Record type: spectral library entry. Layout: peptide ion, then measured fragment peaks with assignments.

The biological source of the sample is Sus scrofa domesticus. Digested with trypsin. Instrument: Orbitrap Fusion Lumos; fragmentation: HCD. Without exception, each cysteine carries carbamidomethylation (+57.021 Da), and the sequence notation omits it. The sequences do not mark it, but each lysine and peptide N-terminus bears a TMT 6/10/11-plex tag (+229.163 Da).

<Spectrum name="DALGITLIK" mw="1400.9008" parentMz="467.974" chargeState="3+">
<mz_values>120.081 136.076 143.118 169.133 175.119 176.159 187.144 188.159 197.128 199.180 215.139 230.170 230.177 247.197 248.180 254.150 272.160 273.212 315.259 331.254 343.254 345.197 359.249 360.281 375.273 376.276 386.261 388.239 400.739 415.231 416.234 434.279 447.313 458.282 471.313 488.357 489.360 501.323 505.318 506.319 528.316 529.318 542.350 558.345 560.236 571.365 572.366 585.337 586.340 600.355 602.370 602.444 603.372 671.429 699.423 703.491 756.444 756.484 772.476 781.458 782.460 800.471 817.337</mz_values>
<intensity_values>2 1 3 1 1 2 17 2 2 3 4 23 1 2 2 3 1 3 3 3 5 17 2 2 3 71 1 12 3 2 33 2 2 3 2 3 59 11 1 3 2 33 2 3 1 2 3 5 100 2 1 14 2 13 18 7 4 1 2 1 20 8 1</intensity_values>
<annotation>"" "" "" "" "" "" "internal IT-CO" "" "internal IT-H2O" "" "internal IT" "tag ion" "" "" "" "internal GIT-H2O" "internal GIT" "" "" "" "" "b1" "y1-NH3" "" "" "y1" "" "a2" "" "" "b2" "" "" "" "" "" "y2" "a3" "" "" "" "b3" "" "a4" "" "" "" "" "b4" "" "" "y3" "" "a5" "b5" "y4" "" "" "a6" "" "b6-H2O" "b6" ""</annotation>
</Spectrum>
Reliability: 99%

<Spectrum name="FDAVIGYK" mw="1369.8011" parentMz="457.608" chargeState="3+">
<mz_values>110.071 120.081 136.076 159.091 173.149 175.119 175.156 176.159 186.153 188.159 193.097 229.166 230.170 230.177 248.180 273.212 287.191 301.207 301.243 315.259 316.218 329.238 330.234 331.254 342.270 343.254 344.213 349.244 358.229 375.272 376.276 377.239 386.260 386.296 394.265 400.276 412.276 414.291 420.281 429.303 430.286 438.303 446.245 466.297 480.313 491.263 492.265 505.318 515.375 525.359 535.308 539.339 543.370 562.299 563.302 593.397 595.360 596.360 614.407 634.376 657.450 662.371 709.444 729.434</mz_values>
<intensity_values>3 2 13 2 2 2 2 4 1 3 6 2 54 2 1 2 1 4 4 13 2 8 4 1 1 26 6 5 13 2 39 10 2 3 2 3 2 9 4 12 5 1 1 5 3 4 100 1 1 1 15 14 6 3 76 1 2 40 5 16 2 26 6 24</intensity_values>
<annotation>"" "Imm-F" "Imm-Y" "" "" "" "" "" "" "" "" "" "tag ion" "" "" "" "" "" "" "" "" "" "" "" "" "" "" "a1" "" "" "y1" "b1" "" "" "" "" "" "" "" "" "" "" "" "" "" "" "b2" "" "" "" "a3" "y2" "" "" "b3" "" "" "y3" "" "a4" "" "b4" "y4" ""</annotation>
</Spectrum>
Reliability: 99%